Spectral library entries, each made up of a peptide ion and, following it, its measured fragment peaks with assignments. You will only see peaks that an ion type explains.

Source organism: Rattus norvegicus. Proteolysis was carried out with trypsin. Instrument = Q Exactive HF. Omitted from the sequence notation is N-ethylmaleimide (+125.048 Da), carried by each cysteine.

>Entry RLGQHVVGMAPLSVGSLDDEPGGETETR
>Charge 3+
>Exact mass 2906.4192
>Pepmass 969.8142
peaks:
1) 211.143 : 9 <internal PL>
2) 276.166 : 12 <y2>
3) 280.165 : 20 <internal PLS-H2O>
4) 296.669 : 8 <b5 2+>
5) 298.175 : 14 <internal PLS>
6) 423.698 : 14 <y8 2+>
7) 424.248 : 28 <b8 2+>
8) 489.764 : 22 <b9 2+>
9) 506.256 : 9 <y4>
10) 525.286 : 57 <b10 2+>
11) 573.810 : 16 <b11 2+>
12) 592.327 : 8 <b5>
13) 630.354 : 16 <b12 2+>
14) 664.865 : 40 <b13-H2O 2+>
15) 673.867 : 16 <b13 2+>
16) 674.383 : 7 <b6-NH3>
17) 691.393 : 13 <b6>
18) 714.394 : 13 <b14-H2O 2+>
19) 749.342 : 8 <y7>
20) 751.909 : 11 <b15 2+>
21) 786.417 : 11 <b16-H2O 2+>
22) 790.467 : 21 <b7>
23) 846.395 : 100 <y8>
24) 957.435 : 7 <y9-H2O>
25) 975.437 : 32 <y9>
26) 978.526 : 24 <b9>
27) 1021.572 : 19 <a10>
28) 1049.565 : 83 <b10>
29) 1090.459 : 26 <y10>
30) 1205.487 : 50 <y11>
31) 1259.694 : 8 <b12>
32) 1318.553 : 19 <y12>
33) 1328.707 : 9 <b13-H2O>
34) 1346.717 : 8 <b13>
35) 1405.618 : 19 <y13>
36) 1444.599 : 11 <y14-H2O>
37) 1462.625 : 56 <y14>
38) 1561.705 : 9 <y15>
39) 1648.713 : 13 <y16>
//
Posterior probability: 0.99

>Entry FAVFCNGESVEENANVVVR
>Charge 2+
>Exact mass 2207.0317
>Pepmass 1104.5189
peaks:
1) 171.148 : 22 <internal VV-CO>
2) 175.118 : 100 <y1>
3) 191.118 : 18 <a2>
4) 199.144 : 13 <internal VV>
5) 219.112 : 61 <b2>
6) 244.091 : 16 <internal EN>
7) 274.188 : 15 <y2>
8) 318.182 : 44 <b3>
9) 373.254 : 35 <y3>
10) 586.365 : 18 <y5>
11) 657.402 : 17 <y6>
12) 771.438 : 39 <y7>
13) 900.482 : 44 <y8>
14) 1029.527 : 87 <y9>
15) 1095.531 : 16 <parent-H2O 2+>
16) 1128.592 : 41 <y10>
17) 1215.625 : 83 <y11>
18) 1344.661 : 25 <y12>
19) 1401.703 : 45 <y13>
20) 1498.718 : 17 <y14-NH3>
21) 1515.737 : 38 <y14>
22) 1743.806 : 50 <y15>
23) 1890.873 : 13 <y16>
//
Posterior probability: 0.99

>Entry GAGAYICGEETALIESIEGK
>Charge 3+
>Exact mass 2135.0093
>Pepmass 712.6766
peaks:
1) 147.112 : 9 <y1>
2) 173.128 : 11 <internal SI-CO>
3) 186.087 : 30 <b3>
4) 186.123 : 8 <y2-H2O>
5) 187.072 : 8 <internal GE>
6) 199.180 : 22 <internal LI-CO>
7) 201.123 : 9 <internal SI>
8) 204.134 : 51 <y2>
9) 215.139 : 10 <internal IE-CO>
10) 227.175 : 11 <internal LI>
11) 229.130 : 25 <a4>
12) 243.133 : 14 <internal IE>
13) 257.124 : 22 <b4>
14) 286.085 : 8 <internal CG>
15) 292.129 : 10 <internal GAY>
16) 312.154 : 19 <internal IES-H2O>
17) 314.154 : 5 <internal IC-CO>
18) 315.166 : 37 <y3-H2O>
19) 330.166 : 14 <internal IES>
20) 333.176 : 36 <y3>
21) 342.147 : 5 <internal IC>
22) 392.191 : 15 <a5>
23) 415.127 : 14 <internal CGE>
24) 420.186 : 20 <b5>
25) 443.246 : 6 <internal LIES>
26) 446.260 : 17 <y4>
27) 459.208 : 7 <internal ESIE>
28) 533.290 : 63 <y5>
29) 544.170 : 9 <internal CGEE>
30) 644.324 : 23 <y6-H2O>
31) 662.334 : 100 <y6>
32) 757.410 : 5 <y7-H2O>
33) 775.418 : 96 <y7>
34) 888.502 : 49 <y8>
35) 929.371 : 8 <b9-H2O>
36) 947.389 : 7 <b9>
37) 959.540 : 16 <y9>
38) 1076.441 : 9 <b10>
39) 1159.463 : 14 <b11-H2O>
40) 1177.476 : 6 <b11>
41) 1230.505 : 9 <b12-H2O>
42) 1248.515 : 13 <b12>
43) 1361.596 : 6 <b13>
44) 1375.696 : 5 <y13>
//
Posterior probability: 0.99

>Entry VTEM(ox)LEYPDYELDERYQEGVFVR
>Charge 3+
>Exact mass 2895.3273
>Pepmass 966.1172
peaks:
1) 201.123 : 8 <b2>
2) 312.155 : 14 <b3-H2O>
3) 372.159 : 7 <internal EM(ox)L-H2O>
4) 378.134 : 12 <internal TEM(ox)>
5) 390.169 : 10 <internal EM(ox)L>
6) 477.198 : 9 <b4>
7) 478.193 : 9 <internal YQEG>
8) 577.341 : 7 <y5>
9) 641.831 : 28 <y10 2+>
10) 719.325 : 6 <b6>
11) 755.885 : 8 <y12 2+>
12) 820.405 : 9 <y13 2+>
13) 901.942 : 30 <y14 2+>
14) 959.453 : 16 <y15 2+>
15) 1007.977 : 100 <y16 2+>
16) 1089.510 : 66 <y17 2+>
17) 1145.015 : 12 <y18-H2O 2+>
18) 1154.038 : 44 <y18 2+>
19) 1210.576 : 29 <y19 2+>
20) 1252.097 : 6 <y20-CH4SO 2+>
21) 1284.088 : 9 <y20 2+>
//
Posterior probability: 0.99